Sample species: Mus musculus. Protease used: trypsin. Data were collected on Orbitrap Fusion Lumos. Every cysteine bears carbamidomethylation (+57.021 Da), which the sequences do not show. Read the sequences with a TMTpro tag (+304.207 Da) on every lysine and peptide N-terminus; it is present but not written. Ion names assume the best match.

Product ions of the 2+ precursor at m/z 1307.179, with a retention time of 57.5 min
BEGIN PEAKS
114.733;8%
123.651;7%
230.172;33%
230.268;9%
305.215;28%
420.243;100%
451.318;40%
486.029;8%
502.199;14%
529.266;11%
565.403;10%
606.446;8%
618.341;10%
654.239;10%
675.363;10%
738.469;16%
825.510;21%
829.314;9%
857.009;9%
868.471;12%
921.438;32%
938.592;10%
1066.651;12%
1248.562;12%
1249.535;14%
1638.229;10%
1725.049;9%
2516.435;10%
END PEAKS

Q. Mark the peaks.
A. y(1) +K (451.32), y(4) +SSL (738.47), y(5) +S (825.51), y(6) +L (938.59), y(7) +Q (1066.65), b(1) +D (420.24), b(3) +PT (618.34), b(4) +G (675.36), b(6) +MD (921.44), b(9) +PDD (1248.56), internal PTGMD (502.20), cleaved tag (305.22)

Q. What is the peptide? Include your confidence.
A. DPTGMDPDDIWQLSSSLK - 99%

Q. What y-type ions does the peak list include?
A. y1, y4, y5, y6 and y7.

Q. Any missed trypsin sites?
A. Zero.

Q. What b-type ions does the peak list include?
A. b1, b3, b4, b6 and b9.

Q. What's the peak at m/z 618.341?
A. You are looking at b(3) at m/z 618.341, which corresponds to the first 3 residues (DPT), charge 1+.